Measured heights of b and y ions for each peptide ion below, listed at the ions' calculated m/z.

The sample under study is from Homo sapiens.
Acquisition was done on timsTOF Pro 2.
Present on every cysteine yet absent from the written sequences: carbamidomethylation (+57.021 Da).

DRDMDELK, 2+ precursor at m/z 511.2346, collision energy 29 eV
    260.197 -> 71 <y2>
    387.162 -> 23 <b3>
    389.239 -> 39 <y3>
    504.266 -> 46 <y4>
    518.203 -> 21 <b4>
    633.230 -> 100 <b5>
    635.307 -> 68 <y5>
    762.272 -> 70 <b6>
    875.356 -> 42 <b7>

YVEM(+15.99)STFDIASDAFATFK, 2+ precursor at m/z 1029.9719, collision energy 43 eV
    263.139 -> 65 <b2>
    392.182 -> 20 <b3>
    395.229 -> 100 <y3>
    539.217 -> 98 <b4>
    613.334 -> 91 <y5>
    626.249 -> 41 <b5>
    684.372 -> 54 <y6>
    886.430 -> 48 <y8>
    957.468 -> 70 <y9>

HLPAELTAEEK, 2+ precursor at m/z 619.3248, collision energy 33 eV
    251.150 -> 100 <b2>
    405.198 -> 20 <y3>
    548.283 -> 8 <b5>
    577.283 -> 42 <y5>
    690.367 -> 38 <y6>
    890.447 -> 30 <y8>
    962.494 -> 35 <b9>
    987.499 -> 35 <y9>

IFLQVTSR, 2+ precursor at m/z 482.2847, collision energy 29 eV
    261.160 -> 38 <b2>
    363.199 -> 11 <y3>
    374.244 -> 6 <b3>
    462.267 -> 31 <y4>
    502.302 -> 13 <b4>
    590.326 -> 100 <y5>
    703.410 -> 78 <y6>
    850.478 -> 16 <y7>

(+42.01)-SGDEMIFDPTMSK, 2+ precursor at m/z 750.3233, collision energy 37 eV
    302.098 -> 44 <b3>
    365.185 -> 15 <y3>
    431.141 -> 100 <b4>
    466.233 -> 19 <y4>
    562.181 -> 50 <b5>
    563.286 -> 76 <y5>
    675.265 -> 19 <b6>
    678.313 -> 45 <y6>
    822.334 -> 9 <b7>
    825.381 -> 39 <y7>
    937.361 -> 11 <b8>
    938.465 -> 16 <y8>
    1069.506 -> 11 <y9>
    1198.548 -> 5 <y10>

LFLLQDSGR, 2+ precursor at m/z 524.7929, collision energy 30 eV
    261.160 -> 45 <b2>
    319.172 -> 5 <y3>
    374.244 -> 22 <b3>
    434.199 -> 19 <y4>
    487.328 -> 25 <b4>
    562.258 -> 45 <y5>
    675.342 -> 100 <y6>
    788.426 -> 81 <y7>
    935.495 -> 9 <y8>

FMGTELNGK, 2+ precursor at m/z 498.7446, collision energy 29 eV
    204.134 -> 9 <y2>
    279.116 -> 13 <b2>
    318.177 -> 26 <y3>
    336.138 -> 12 <b3>
    431.261 -> 29 <y4>
    560.304 -> 12 <y5>
    661.352 -> 16 <y6>
    718.373 -> 100 <y7>
    849.413 -> 25 <y8>
    850.376 -> 6 <b8>

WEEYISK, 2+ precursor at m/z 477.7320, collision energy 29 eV
    234.145 -> 51 <y2>
    316.129 -> 40 <b2>
    347.229 -> 47 <y3>
    445.172 -> 60 <b3>
    510.292 -> 58 <y4>
    608.235 -> 24 <b4>
    639.335 -> 86 <y5>
    721.319 -> 39 <b5>
    768.377 -> 100 <y6>
    808.351 -> 25 <b6>